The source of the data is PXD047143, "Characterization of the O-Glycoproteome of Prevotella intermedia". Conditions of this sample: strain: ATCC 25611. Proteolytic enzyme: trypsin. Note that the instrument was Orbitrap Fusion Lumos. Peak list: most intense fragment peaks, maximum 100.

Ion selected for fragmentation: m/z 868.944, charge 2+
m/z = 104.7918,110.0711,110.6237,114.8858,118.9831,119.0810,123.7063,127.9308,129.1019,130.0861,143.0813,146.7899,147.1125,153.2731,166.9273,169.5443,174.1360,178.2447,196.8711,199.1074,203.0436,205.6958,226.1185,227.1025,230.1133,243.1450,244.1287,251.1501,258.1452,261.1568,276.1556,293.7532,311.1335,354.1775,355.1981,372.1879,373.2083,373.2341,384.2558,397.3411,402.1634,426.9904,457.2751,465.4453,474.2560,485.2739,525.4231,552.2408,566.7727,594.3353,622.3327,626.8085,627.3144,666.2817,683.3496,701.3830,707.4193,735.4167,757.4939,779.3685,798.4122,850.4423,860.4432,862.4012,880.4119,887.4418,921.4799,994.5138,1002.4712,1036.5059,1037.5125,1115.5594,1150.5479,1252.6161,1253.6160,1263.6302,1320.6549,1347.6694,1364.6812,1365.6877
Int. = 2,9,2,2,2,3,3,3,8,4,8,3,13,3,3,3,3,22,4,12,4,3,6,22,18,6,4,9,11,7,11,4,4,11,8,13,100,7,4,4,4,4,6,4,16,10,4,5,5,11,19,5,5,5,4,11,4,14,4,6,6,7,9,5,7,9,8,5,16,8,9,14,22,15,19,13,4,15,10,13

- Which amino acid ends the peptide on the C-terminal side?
  Residue: lysine (K).

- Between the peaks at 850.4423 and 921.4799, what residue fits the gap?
  The gap is 71.0376, which matches alanine (A), residue mass 71.0371.

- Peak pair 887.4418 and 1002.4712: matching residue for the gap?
  The gap equals 115.0294 and corresponds to aspartate (D), which has a residue mass of 115.0269.

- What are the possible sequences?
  {"AATQIHLDADNLTPEK": "very high"}

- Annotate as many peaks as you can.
  * 147.1125 = y1
* 276.1556 = y2
* 373.2083 = y3
* 474.2560 = y4
* 701.3830 = y6
* 887.4418 = y8
* 1002.4712 = y9
* 1115.5594 = y10
* 1252.6161 = y11
* 626.8085 = y11^2
* 683.3496 = y12^2
* 143.0813 = b2
* 244.1287 = b3
* 372.1879 = b4
* 485.2739 = b5
* 622.3327 = b6
* 735.4167 = b7
* 850.4423 = b8
* 921.4799 = b9
* 1036.5059 = b10
* 1150.5479 = b11
* 1263.6302 = b12
* 1364.6812 = b13
* 129.1019 = y1-H2O
* 130.0861 = y1-NH3
* 258.1452 = y2-H2O
* 355.1981 = y3-H2O
* 226.1185 = b3-H2O
* 354.1775 = b4-H2O
* 566.7727 = b11-H2O^2
* 457.2751 = a5
* 594.3353 = a6
* 707.4193 = a7
* 199.1074 = internal TP
* 227.1025 = internal PE
* 230.1133 = internal TQ
* 251.1501 = internal IH
* 110.0711 = immonium H
* 627.3144 = y11^2 isotope
* 1037.5125 = b10 isotope
* 1253.6160 = y11 isotope
* 1365.6877 = b13 isotope

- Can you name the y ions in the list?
  y1, y2, y3, y4, y6, y8, y9, y10, y11 and y12.

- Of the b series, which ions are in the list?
  b2, b3, b4, b5, b6, b7, b8, b9, b10, b11, b12 and b13.

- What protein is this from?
  LemA family protein (CTM50_06240, A0A2D3NB85), residues 79 to 94 (other genes whose proteins hold it: 3).